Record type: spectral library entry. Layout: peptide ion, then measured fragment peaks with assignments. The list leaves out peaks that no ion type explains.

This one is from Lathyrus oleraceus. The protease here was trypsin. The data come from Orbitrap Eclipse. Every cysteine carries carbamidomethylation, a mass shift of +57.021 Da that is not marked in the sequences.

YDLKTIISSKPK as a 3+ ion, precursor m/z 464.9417
136.075  100 imm(Y)
129.102  92 y1-H2O
546.329  60 y5
244.166  42 y2
659.414  20 y6
147.113  16 y1
873.547  14 y8
734.414  13 b6
226.156  13 y2-H2O
621.330  13 b5
130.086  12 y1-NH3
603.320  12 b5-H2O
279.099  12 b2
716.403  12 b6-H2O
459.295  11 y4
251.103  10 a2
772.500  8 y7
303.167  7 SSK internal
615.381  6 y11^2+
520.283  6 b4
372.262  6 y3
458.261  5 DLKT internal
343.233  4 LKT internal
285.158  4 SSK-H2O internal
273.666  3 y5^2+
456.320  3 LKTI internal
855.533  3 y8-H2O
706.419  3 a6
528.312  3 y5-H2O
604.310  3 b5-NH3
Certainty: 0.99

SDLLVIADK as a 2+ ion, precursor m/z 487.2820
545.330  100 y5
86.096  97 imm(L/I)
658.414  84 y6
446.261  61 y4
333.177  59 y3
316.150  48 b3
771.498  39 y7
203.066  37 b2
262.139  37 y2
157.133  33 IA-CO internal
185.128  28 IA internal
175.071  25 a2
129.101  23 y1-H2O
147.112  23 y1
185.164  22 LV-CO internal
284.196  22 VIA internal
213.159  19 LV internal
199.180  18 LL-CO internal
326.243  16 LLV internal
227.175  14 LL internal
84.080  13 imm(K-NH3)
130.085  12 y1-NH3
429.235  11 b4
201.122  9 DL-CO internal
399.224  8 VIAD internal
886.519  5 y8
244.129  5 y2-H2O
300.155  5 IAD internal
288.155  5 a3
342.201  4 DLL internal
229.118  4 DL internal
397.280  4 LVIA internal
401.239  4 a4
298.140  4 b3-H2O
528.304  3 b5
315.166  3 y3-H2O
411.224  2 b4-H2O
Certainty: 0.99

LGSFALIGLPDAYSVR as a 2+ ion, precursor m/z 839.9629
977.507  100 y9
1090.593  49 y10
807.400  46 y7
1203.675  30 y11
595.319  16 y5
120.081  13 imm(F)
920.471  13 y8
458.245  10 b5-H2O
589.338  10 b6
476.247  9 b5
1274.708  9 y12
363.166  9 GSFA internal
175.117  7 y1
Certainty: 0.99

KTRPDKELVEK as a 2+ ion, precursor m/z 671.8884
598.837  100 b10^2+
662.883  96 parent-H2O^2+
1067.622  74 b9
534.315  57 b9^2+
607.842  52 y10^2+
276.155  50 y2
598.331  44 b5
258.145  35 y2-H2O
663.373  32 parent-NH3^2+
968.548  29 b8
1196.663  28 b10
855.467  26 b7
129.102  26 y1-H2O
147.112  24 y1
375.225  23 y3
745.444  23 y6
1039.629  20 a9
488.309  18 y4
386.249  17 b3
484.783  17 b8^2+
957.521  16 y8
130.086  12 y1-NH3
940.556  10 a8
726.430  8 b6
Certainty: 0.99